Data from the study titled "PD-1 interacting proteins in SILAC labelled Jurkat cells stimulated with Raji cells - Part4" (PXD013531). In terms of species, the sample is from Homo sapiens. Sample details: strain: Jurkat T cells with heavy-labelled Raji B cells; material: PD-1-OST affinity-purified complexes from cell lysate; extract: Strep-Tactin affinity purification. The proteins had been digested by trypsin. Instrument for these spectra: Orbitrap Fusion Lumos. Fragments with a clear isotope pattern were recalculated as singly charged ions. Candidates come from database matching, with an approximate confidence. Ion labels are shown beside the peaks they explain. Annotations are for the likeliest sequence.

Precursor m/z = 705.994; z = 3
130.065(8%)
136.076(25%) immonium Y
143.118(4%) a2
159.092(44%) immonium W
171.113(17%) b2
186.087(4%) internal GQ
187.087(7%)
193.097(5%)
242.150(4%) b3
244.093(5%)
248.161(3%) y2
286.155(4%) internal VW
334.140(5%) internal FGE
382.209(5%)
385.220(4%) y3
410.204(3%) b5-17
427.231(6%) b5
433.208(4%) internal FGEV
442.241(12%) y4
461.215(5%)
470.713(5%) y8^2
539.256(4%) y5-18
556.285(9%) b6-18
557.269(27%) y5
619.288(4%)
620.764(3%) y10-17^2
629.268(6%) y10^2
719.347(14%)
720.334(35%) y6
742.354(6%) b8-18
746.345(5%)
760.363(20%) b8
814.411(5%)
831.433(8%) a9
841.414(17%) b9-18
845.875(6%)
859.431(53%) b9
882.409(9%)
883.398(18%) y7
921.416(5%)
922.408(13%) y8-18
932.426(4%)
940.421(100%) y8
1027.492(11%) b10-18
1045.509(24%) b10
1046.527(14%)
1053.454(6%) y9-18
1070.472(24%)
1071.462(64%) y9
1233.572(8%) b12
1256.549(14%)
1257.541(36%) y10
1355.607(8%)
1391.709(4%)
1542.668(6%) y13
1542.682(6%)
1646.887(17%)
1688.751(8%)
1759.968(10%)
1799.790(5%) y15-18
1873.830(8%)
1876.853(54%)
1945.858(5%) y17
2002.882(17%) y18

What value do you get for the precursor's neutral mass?
A neutral mass of 2114.960 Da follows from (m/z − 1.00728) × 3.

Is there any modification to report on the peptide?
Yes. Reportable: deamidation on N15.

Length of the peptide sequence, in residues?
Its length is 19 residues.

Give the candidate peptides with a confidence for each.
{"LGAGQFGEVWMGYYN(deam)GHTK": "95%"}

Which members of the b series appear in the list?
b2, b3, b5, b8, b9, b10 and b12.

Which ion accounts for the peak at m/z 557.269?
m/z: 557.269 | Ion: y5 | Description: the last 5 residues (NGHTK), charge 1+

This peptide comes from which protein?
Tyrosine-protein kinase Lck (LCK, P06239), residues 251 to 269.